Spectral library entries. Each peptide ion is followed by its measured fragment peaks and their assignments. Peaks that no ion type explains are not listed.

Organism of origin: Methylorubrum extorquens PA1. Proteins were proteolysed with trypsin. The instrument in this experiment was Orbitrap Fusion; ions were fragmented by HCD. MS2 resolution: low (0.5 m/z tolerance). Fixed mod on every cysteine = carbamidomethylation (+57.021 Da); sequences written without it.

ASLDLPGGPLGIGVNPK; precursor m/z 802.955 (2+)
- 1106.79 : 37.3 y12 iso1
- 1105.68 : 100.0 y12
- 1087.66 : 5.7 y12-18
- 1008.74 : 21.4 y11
- 951.70 : 10.9 y10
- 895.59 : 4.8 y9 iso1
- 894.59 : 9.8 y9
- 794.08 : 8.2 prec-18^2
- 684.39 : 9.1 y7
- 610.06 : 11.4 y13^2
- 553.38 : 44.5 y12^2
- 514.33 : 17.7 y5
- 500.27 : 27.8 b5
- 472.21 : 19.4 a5
- 388.16 : 5.1 b4 iso1
- 387.25 : 32.4 b4
- 369.16 : 32.0 b4-18
- 340.23 : 6.7 y3-18
- 272.12 : 8.4 b3
- 254.09 : 10.5 b3-18
- 244.15 : 16.2 y2 or a3
- 147.13 : 4.6 y1
- 129.14 : 13.1 y1-18
Match confidence: 99%